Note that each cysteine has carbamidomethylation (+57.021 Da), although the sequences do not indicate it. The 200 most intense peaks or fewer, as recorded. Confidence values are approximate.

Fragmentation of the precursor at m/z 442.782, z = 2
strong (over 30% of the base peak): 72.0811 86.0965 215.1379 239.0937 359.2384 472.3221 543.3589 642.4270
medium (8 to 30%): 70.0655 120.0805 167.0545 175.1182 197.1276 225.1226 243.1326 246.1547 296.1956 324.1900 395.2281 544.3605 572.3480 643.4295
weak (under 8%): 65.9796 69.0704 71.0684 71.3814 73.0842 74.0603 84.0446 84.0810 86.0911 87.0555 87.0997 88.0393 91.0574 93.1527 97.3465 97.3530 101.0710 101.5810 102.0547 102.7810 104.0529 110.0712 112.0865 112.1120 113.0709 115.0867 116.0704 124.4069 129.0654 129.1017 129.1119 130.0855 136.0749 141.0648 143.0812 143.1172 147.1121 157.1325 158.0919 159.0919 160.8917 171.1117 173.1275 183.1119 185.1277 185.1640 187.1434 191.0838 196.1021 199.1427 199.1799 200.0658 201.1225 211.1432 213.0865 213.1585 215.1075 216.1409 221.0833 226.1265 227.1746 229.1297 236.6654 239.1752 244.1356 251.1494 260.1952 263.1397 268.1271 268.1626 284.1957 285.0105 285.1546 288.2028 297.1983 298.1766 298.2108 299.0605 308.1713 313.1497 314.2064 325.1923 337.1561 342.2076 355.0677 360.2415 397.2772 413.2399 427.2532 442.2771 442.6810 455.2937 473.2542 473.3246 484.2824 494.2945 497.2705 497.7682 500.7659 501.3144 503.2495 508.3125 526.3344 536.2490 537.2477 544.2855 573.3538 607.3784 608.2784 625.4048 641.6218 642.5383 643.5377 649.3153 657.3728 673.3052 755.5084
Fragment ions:
  175.1182 y1
  246.1547 y2
  359.2384 y3
  472.3221 y4
  236.6654 y4^2
  543.3589 y5
  642.4270 y6
  755.5084 y7
  243.1326 b2
  413.2399 b4
  158.0919 y1-17
  229.1297 y2-17
  455.2937 y4-17
  526.3344 y5-17
  625.4048 y6-17
  225.1226 b2-18
  324.1900 b3-18
  395.2281 b4-18
  508.3125 b5-18
  102.0547 a1
  215.1379 a2
  314.2064 a3
  143.1172 VA-28 internal
  157.1325 AL-28 internal
  171.1117 VA internal
  185.1277 AL internal
  185.1640 LV-28 internal
  199.1799 LL-28 internal
  213.1585 LV internal
  227.1746 LL internal
  284.1957 LVA internal
  298.2108 ALL internal
  397.2772 LVAL internal
  72.0811 imm V
  84.0446 imm E-18
  86.0965 imm L/I
  112.0865 imm R-17
  129.1119 imm R
  73.0842 imm V isotope
  87.0997 imm L/I isotope
  216.1409 a2 isotope
  226.1265 b2-18 isotope
  244.1356 b2 isotope
  325.1923 b3-18 isotope
  360.2415 y3 isotope
  473.3246 y4 isotope
  544.3605 y5 isotope
  643.4295 y6 isotope
Match: ELVALLAR
Probability correct: 85%
Other contenders: ELVAIIAR (15%)
Modifications: none | Theoretical neutral mass: 883.5491 Da | Share of listed intensity explained: 74% | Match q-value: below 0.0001 | Precursor neutral mass: 883.549 Da

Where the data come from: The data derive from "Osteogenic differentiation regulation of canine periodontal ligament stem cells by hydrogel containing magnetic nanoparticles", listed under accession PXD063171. The sample derives from Canis lupus lupus. The sample: material: periodontal ligament stem cells. The protease used was trypsin. Instrument for these spectra: Q Exactive.